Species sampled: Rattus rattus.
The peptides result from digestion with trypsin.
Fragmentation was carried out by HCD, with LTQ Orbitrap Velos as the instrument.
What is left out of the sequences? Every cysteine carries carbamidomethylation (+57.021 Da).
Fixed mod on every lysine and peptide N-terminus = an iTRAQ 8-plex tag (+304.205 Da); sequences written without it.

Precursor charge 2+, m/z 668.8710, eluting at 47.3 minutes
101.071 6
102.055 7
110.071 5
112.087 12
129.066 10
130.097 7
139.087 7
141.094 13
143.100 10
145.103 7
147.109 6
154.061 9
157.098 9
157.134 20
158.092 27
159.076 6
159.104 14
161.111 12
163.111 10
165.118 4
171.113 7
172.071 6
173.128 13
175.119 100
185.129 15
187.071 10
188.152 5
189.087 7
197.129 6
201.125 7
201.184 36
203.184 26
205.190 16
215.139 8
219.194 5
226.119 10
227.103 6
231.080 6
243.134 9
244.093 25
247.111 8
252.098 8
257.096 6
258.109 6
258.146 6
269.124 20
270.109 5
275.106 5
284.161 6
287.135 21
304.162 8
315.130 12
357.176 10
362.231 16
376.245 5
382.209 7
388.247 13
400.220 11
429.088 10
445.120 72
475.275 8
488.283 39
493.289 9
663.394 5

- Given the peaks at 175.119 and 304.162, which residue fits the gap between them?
  Gap 129.043: glutamate (E), residue mass 129.043.

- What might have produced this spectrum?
  TSLGADALER [almost certain]

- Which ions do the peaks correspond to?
  102.06	immonium E
112.09	immonium R-NH3
158.09	y1-NH3
175.12	y1
244.09	int. GAD
258.11	int. ADA
258.15	int. SLG
287.14	y2-NH3
304.16	y2
315.13	int. GADA
357.18	int. LGAD
400.22	y3-NH3
488.28	y4
493.29	b2
663.39	b4

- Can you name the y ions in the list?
  y1, y2 and y4.

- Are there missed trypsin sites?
  Zero missed sites.

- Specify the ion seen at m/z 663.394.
  That's b4 at m/z 663.394, in other words the first 4 residues (TSLG), charge 1+.

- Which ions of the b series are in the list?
  b2 and b4.